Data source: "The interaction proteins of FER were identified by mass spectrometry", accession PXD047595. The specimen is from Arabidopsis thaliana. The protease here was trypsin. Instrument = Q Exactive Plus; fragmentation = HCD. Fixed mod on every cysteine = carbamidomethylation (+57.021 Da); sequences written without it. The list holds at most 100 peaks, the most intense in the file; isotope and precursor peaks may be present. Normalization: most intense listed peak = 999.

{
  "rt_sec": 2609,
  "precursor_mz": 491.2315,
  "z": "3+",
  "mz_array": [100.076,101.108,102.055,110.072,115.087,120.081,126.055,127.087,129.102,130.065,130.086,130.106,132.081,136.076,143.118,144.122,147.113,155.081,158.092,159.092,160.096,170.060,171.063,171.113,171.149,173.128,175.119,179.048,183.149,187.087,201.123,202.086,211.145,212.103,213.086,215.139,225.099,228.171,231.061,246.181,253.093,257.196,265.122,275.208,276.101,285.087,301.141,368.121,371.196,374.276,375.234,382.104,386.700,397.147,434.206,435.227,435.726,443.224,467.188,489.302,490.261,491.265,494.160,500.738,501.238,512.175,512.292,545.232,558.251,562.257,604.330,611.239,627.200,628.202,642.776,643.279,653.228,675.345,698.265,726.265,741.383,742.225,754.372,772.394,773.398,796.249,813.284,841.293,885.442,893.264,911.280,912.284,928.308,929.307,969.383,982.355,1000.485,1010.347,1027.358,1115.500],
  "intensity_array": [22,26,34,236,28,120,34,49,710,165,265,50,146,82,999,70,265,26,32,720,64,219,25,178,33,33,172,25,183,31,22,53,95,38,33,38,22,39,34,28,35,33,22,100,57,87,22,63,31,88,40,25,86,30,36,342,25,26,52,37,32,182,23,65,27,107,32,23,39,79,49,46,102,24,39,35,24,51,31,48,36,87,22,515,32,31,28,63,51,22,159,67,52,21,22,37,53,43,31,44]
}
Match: AVWDDGSHDDVKK 99%
Elemental formula: C63H94N18O23
Precursor mass error: -0.8 ppm
Backbone bonds with an ion: 10 of 12
Source protein: Jacalin-related lectin 34 (JAL34, O04310)
Taxon: Arabidopsis thaliana
Observed mass: 1470.673 Da
Termini: one end was not made by the enzyme
Residues whose order the peaks leave open: A1-V2, G6-S7
Peak identities:
a2 143.118
imm W 159.092
y1-H2O 129.102
y1-NH3 130.086
y1 147.113
imm H 110.072
b2 171.113
y2 275.208
y3 374.276
a2 13C 144.122
y9++ 500.738
imm W 13C 160.096
HDD internal 368.121
HDDV internal 467.188
y8 885.442
y1-H2O 13C 130.106
y5 604.330
y10 1115.500
y10++ 558.251
y11-NH3++ 642.776
y4 489.302
y6 741.383
y11-NH3++ 13C 643.279
y2-H2O 257.196
y6++ 371.196
DGSH internal 397.147
y9++ 13C 501.238
y8++ 443.224
imm K 101.108